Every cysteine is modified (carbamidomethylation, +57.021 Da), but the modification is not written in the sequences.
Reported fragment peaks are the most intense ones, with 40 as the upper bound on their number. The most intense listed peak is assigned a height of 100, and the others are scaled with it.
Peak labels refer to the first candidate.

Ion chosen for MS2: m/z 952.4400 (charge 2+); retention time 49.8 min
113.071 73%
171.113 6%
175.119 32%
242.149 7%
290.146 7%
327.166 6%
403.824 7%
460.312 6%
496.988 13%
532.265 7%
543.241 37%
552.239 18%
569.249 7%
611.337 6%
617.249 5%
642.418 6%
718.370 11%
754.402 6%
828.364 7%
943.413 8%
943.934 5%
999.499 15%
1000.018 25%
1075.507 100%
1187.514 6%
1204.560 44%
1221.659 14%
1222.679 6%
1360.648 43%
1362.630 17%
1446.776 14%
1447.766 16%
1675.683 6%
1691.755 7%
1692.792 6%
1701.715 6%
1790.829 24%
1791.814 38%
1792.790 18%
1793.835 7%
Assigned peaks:
y9 1075.51
y10 1204.56
y12 1360.65
y1 175.12
y16 1790.83
y6 718.37
precursor-H2O^2 943.41
y2 290.15
y4 532.27
y15 1691.76
y10-NH3 1187.51
precursor-NH3^2 943.93
Ranking:
1. [Acetyl]-AVDTDGVEPMESVLEDR 0.90
Chemical formula: C78H126N20O33S | Monoisotopic mass: 1902.8517 Da | Precursor mass error: +7.2 ppm | Explained intensity: 42% | Taxon: Homo sapiens | Measured neutral mass: 1902.865 Da

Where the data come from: The origin of the sample is Homo sapiens. The peptides come from proteins digested with trypsin. Fragmentation used: HCD.